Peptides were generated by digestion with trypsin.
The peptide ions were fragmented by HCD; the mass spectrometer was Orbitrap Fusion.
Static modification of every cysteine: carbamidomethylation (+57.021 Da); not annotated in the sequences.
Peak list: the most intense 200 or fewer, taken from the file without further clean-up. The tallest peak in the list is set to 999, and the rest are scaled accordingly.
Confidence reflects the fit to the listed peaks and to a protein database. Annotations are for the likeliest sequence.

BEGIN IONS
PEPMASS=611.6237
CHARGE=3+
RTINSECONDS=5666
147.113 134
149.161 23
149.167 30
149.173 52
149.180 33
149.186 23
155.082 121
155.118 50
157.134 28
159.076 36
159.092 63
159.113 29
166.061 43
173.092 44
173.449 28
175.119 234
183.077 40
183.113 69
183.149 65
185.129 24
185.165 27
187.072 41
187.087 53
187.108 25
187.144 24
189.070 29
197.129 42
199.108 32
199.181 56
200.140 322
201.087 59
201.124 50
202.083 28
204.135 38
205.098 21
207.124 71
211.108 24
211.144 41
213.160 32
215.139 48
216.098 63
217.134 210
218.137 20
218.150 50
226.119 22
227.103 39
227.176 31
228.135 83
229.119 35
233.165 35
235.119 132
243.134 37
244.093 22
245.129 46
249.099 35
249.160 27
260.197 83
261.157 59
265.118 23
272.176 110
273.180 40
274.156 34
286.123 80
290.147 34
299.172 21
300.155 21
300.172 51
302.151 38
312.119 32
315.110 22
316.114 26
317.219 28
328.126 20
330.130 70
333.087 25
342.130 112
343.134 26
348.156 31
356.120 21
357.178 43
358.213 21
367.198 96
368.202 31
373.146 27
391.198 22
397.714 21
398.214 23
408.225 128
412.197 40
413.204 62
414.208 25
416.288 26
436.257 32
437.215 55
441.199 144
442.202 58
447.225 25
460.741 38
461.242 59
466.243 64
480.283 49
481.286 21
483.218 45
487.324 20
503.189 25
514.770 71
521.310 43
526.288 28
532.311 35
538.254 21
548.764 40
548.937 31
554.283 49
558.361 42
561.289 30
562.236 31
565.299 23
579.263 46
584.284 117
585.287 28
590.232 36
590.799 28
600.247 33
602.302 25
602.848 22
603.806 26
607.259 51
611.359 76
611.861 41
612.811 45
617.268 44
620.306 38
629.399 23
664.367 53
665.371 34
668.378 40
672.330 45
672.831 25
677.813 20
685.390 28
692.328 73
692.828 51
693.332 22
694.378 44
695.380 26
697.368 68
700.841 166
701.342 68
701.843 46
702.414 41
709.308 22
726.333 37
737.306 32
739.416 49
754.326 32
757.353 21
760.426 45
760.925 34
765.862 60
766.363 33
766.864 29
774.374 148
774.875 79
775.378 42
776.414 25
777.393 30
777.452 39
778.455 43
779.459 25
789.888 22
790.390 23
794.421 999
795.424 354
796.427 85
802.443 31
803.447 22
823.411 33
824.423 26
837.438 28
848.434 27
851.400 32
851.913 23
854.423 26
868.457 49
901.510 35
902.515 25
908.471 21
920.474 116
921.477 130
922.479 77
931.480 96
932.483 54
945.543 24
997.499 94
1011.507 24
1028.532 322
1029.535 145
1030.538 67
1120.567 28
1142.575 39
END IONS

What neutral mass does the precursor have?
It comes to 1831.849 Da, via (m/z − 1.00728) × 3.

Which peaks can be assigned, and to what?
794.421,y6
795.424,y6 iso1
1028.532,y8
175.119,y1
700.841,y12++
774.374,y13++
1029.535,y8 iso1
584.284,y4
931.480,y7
796.427,y6 iso2
286.123,b3
774.875,y13++ iso1
692.328,y12-NH3++
514.770,y8++
701.342,y12++ iso1
697.368,y5
1030.538,y8 iso2
466.243,y7++
765.862,y13-NH3++
437.215,y3
932.483,y7 iso1
692.828,y12-NH3++ iso1
701.843,y12++ iso2
672.330,y11++
617.268,int PFGSNN
775.378,y13++ iso2
1142.575,y9
620.306,y10-NH3++
302.151,int GPF
290.147,y2
766.363,y13-NH3++ iso1
548.937,y14+++
777.393,y6-NH3
189.070,b2
766.864,y13-NH3++ iso2
585.287,y4 iso1
373.146,int GSNN
776.414,y6-H2O
672.831,y11++ iso1
1011.507,y8-NH3
693.332,y12-NH3++ iso2
397.714,y6++
358.213,int PLF

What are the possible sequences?
MGPFGSNNPHPLFFDR (confidence 0.99)